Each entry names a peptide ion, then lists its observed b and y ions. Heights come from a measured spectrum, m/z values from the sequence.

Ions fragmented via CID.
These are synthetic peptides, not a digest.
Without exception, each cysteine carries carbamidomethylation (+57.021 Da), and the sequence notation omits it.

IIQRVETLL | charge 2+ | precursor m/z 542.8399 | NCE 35
227.175	8	b2
245.186	12	y2
346.234	10	y3
355.234	8	b3
370.227	3	b6^2
420.751	32	b7^2
429.756	6	y7^2
475.276	9	y4
477.293	100	b8^2
486.298	23	y8^2
511.335	12	b4
574.345	3	y5
610.404	10	b5
730.446	5	y6
739.446	30	b6
840.494	36	b7
858.504	27	y7
953.578	23	b8
971.588	9	y8

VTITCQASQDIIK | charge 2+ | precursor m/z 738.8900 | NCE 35
260.197	16	y2
314.207	2	b3
352.203	1	y6^2
373.281	9	y3
387.721	2	y7^2
415.255	17	b4
488.308	47	y4
531.766	18	y9^2
575.286	7	b5
582.290	42	y10^2
616.366	26	y5
638.832	98	y11^2
689.356	14	y12^2
703.344	100	b6
774.381	88	b7
861.413	5	b8
902.494	51	y8
989.472	20	b9
1062.525	81	y9
1104.499	16	b10
1163.573	94	y10
1217.583	28	b11
1276.657	16	y11
1330.667	42	b12

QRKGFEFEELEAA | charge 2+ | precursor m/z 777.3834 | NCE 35
285.167	3	b2
403.219	3	y4
413.262	3	b3
447.235	3	b7^2
470.283	2	b4
511.756	1	b8^2
532.261	4	y5
576.278	4	b9^2
617.352	6	b5
632.820	12	b10^2
635.304	2	y11^2
661.304	6	y6
697.341	53	b11^2
713.354	7	y12^2
732.859	100	b12^2
746.394	17	b6
808.372	3	y7
893.463	4	b7
937.415	2	y8
1022.505	7	b8
1084.483	1	y9
1151.548	6	b9
1264.632	5	b10
1269.600	3	y11

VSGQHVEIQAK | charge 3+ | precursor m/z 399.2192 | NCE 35
187.108	6	b2
344.205	1	y6^2
412.735	3	y7^2
505.275	75	y9^2
509.247	1	b5
548.791	100	y10^2
588.335	2	y5

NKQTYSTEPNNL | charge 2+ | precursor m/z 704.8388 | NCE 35
243.145	3	b2
360.188	5	y3
371.204	3	b3
457.241	59	y4
472.251	8	b4
582.270	3	b10^2
586.283	10	y5
635.315	37	b5
639.291	24	b11^2
647.817	8	y11^2
687.331	100	y6
722.347	8	b6
774.363	37	y7
823.394	15	b7
937.426	11	y8
952.437	78	b8
1038.474	4	y9
1163.533	4	b10
1166.532	8	y10

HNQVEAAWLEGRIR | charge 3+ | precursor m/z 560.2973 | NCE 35
251.166	3	y4^2
252.109	6	b2
465.269	1	y7^2
479.236	1	b4
501.326	3	y4
536.307	9	y9^2
600.828	8	y10^2
608.279	2	b5
630.368	2	y5
650.362	17	y11^2
696.344	4	b12^2
714.391	42	y12^2
750.353	3	b7
752.886	4	b13^2
771.413	100	y13^2
936.432	2	b8

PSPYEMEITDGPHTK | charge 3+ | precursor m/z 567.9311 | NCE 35
185.092	6	b2
248.160	2	y2
270.150	4	y5^2
378.188	4	y7^2
434.730	6	y8^2
482.272	4	y4
499.251	2	y9^2
539.294	13	y5
574.251	3	b5
629.293	2	y11^2
654.321	10	y6
705.291	6	b6
710.824	3	y12^2
727.816	5	b13^2
755.368	16	y7
759.351	100	y13^2
778.340	3	b14^2
802.867	11	y14^2
834.334	14	b7
868.452	4	y8
947.418	3	b8
997.495	1	y9
1163.493	3	b10

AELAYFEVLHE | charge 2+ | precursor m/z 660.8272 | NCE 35
201.087	11	b2
285.119	30	y2
314.171	27	b3
385.208	28	b4
387.195	2	y6^2
398.203	15	y3
468.727	4	y7^2
497.272	38	y4
504.245	6	y8^2
548.271	42	b5
560.787	45	y9^2
587.301	85	b10^2
625.309	9	y10^2
626.314	46	y5
695.340	21	b6
773.383	100	y6
824.383	31	b7
923.451	22	b8
936.446	99	y7
1007.483	52	y8
1036.535	50	b9
1120.567	37	y9
1173.594	19	b10

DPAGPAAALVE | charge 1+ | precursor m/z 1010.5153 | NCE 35
509.235	2	b6
580.273	10	b7
651.310	17	b8
670.377	3	y7
727.398	6	y8
764.394	44	b9
798.436	2	y9
863.462	100	b10
895.488	3	y10

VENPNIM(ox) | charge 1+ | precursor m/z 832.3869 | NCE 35
279.137	6	y2
343.161	1	b3
393.180	3	y3
440.214	1	b4
490.233	94	y4
554.257	9	b5
604.276	44	y5
667.341	100	b6